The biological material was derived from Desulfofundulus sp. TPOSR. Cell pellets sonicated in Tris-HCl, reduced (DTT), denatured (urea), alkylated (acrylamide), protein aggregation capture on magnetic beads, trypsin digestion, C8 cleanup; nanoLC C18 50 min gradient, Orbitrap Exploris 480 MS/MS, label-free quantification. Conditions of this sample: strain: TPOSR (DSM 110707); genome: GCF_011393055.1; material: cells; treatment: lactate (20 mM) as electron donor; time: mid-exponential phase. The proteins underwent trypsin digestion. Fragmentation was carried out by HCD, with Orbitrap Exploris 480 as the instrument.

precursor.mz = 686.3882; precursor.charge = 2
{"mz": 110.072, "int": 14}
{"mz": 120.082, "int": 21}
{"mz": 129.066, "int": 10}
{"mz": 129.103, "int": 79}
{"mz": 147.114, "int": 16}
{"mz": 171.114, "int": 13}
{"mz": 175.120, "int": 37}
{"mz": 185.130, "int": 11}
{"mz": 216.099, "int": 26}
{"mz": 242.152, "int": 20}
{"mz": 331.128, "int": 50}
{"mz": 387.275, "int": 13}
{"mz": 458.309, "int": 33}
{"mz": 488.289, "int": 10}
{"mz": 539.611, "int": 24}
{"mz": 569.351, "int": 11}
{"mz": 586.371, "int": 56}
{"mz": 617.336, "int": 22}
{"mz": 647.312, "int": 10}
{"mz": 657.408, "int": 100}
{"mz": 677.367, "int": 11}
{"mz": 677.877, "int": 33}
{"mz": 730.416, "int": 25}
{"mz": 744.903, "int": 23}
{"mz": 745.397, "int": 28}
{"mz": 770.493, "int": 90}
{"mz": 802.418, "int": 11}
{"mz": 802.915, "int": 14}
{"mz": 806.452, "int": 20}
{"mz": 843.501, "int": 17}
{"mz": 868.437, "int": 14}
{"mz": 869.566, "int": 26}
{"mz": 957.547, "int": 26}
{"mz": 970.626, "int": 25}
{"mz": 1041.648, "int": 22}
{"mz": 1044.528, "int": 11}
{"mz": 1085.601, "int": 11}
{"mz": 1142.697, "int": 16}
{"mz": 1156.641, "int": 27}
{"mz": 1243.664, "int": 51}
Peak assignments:
175.120: y1
488.289: y4
617.336: y5
677.877: precursor-NH3^2
730.416: y6
843.501: y7
957.547: y8
1085.601: y9
1156.641: y10
1243.664: y11
Call: KSAQNLLEAIER (prob. 0.99)
Molecular formula: C58H102N18O20; Theoretical neutral mass: 1370.7518 Da; Matched intensity: 24%; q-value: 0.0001; Source protein: DNA ligase (ligA, A0A1M6IUE0); Position in protein: 490-501